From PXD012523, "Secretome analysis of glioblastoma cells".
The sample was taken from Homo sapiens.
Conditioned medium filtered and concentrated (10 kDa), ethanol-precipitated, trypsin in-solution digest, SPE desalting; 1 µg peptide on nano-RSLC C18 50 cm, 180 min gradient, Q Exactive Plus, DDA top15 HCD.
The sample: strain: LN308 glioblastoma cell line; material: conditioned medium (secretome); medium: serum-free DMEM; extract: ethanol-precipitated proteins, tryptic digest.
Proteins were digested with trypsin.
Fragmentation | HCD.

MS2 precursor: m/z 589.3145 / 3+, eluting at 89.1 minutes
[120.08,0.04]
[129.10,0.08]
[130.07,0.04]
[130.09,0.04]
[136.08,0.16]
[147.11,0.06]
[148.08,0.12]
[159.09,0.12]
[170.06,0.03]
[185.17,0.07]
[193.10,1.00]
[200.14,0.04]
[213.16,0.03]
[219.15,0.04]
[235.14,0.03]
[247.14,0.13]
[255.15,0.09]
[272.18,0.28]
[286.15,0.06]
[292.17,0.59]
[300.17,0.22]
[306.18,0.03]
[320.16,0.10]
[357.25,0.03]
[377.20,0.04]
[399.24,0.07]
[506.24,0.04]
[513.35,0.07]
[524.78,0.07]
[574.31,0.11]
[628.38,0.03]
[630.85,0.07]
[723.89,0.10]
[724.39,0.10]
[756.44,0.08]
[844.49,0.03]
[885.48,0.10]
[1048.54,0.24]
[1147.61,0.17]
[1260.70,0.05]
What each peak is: 129.10 (y1-H2O) | 130.09 (y1-NH3) | 136.08 (Y immonium) | 147.11 (y1) | 159.09 (W immonium) | 185.17 (internal LV-CO) | 193.10 (a1) | 213.16 (internal LV) | 272.18 (internal WL-CO) | 286.15 (internal VW) | 292.17 (a2) | 300.17 (internal WL) | 306.18 (y5-NH3²⁺) | 320.16 (b2) | 357.25 (y3) | 399.24 (internal VWL) | 506.24 (b3) | 513.35 (y4) | 524.78 (y8²⁺) | 574.31 (y9²⁺) | 628.38 (y5) | 630.85 (y10²⁺) | 723.89 (y11²⁺) | 724.39 (y11²⁺ iso1) | 756.44 (y6) | 885.48 (y7) | 1048.54 (y8) | 1147.61 (y9) | 1260.70 (y10)
Proposed sequence: [Carbamidomethyl]-YVWLVYEQDRPLK (confidence 70%) or something else (confidence 30%)
Observed mass: 1764.922 Da